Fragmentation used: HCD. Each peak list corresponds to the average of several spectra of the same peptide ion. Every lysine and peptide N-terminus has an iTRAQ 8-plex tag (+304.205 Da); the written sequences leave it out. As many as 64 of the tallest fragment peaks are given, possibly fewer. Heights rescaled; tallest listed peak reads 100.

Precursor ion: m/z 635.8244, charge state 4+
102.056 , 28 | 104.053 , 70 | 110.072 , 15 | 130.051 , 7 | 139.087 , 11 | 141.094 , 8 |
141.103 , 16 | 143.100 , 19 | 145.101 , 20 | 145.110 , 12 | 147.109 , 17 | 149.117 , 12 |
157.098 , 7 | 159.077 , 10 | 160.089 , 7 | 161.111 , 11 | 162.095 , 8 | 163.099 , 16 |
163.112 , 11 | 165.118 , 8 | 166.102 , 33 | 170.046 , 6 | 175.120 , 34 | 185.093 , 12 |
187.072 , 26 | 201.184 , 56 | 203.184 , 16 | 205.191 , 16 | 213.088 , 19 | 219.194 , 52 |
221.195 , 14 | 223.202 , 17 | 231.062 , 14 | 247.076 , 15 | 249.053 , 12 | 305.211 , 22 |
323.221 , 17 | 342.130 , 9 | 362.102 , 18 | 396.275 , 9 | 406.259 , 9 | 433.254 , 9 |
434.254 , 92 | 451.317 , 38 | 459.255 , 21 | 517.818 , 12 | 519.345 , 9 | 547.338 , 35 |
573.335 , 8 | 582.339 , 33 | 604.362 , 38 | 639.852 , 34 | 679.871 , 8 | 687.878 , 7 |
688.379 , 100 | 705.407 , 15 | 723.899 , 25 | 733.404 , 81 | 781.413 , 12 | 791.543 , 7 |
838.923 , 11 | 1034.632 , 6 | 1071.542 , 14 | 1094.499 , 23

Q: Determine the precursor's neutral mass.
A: 2539.268 Da = 4 × (m/z − 1.00728).

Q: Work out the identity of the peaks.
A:
| m/z | ion |
|---|---|
| 175.12 | y1 +R |
| 791.54 | y4 +ALK |
| 396.28 | y4²⁺ |
| 1034.63 | y6 +NE |
| 517.82 | y6²⁺ |
| 582.34 | y7²⁺ +E |
| 639.85 | y8²⁺ +D |
| 688.38 | y9²⁺ +P |
| 459.26 | y9³⁺ |
| 723.90 | y10²⁺ +A |
| 781.41 | y11²⁺ +D |
| 838.92 | y12²⁺ +D |
| 434.25 | b1 +E |
| 547.34 | b2 +L |
| 604.36 | b3 +G |
| 733.40 | b4 +E |
| 1094.50 | b7 +MDD |
| 573.34 | y7-H2O²⁺ |
| 679.87 | y9-NH3²⁺ |
| 406.26 | a1 |
| 519.35 | a2 |
| 705.41 | a4 |
| 159.08 | int(GE-CO) |
| 185.09 | int(PD-CO) |
| 187.07 | int(GE) |
| 213.09 | int(PD) |
| 231.06 | int(DD) |
| 247.08 | int(MD) |
| 342.13 | int(PDE) |
| 362.10 | int(MDD) |
| 102.06 | imm(E) |
| 104.05 | imm(M) |
| 305.21 | whole tag |

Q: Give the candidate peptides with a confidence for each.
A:
  ELGEMDDAPDENEALKR, firm, 99%

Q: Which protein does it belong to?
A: Lon protease (lon, P0A9M0), residues 240 to 256.

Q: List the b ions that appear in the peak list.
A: b1, b2, b3, b4 and b7.

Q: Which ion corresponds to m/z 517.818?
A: m/z 517.818 corresponds to y6²⁺, i.e. the last 6 residues (NEALKR), charge 2+.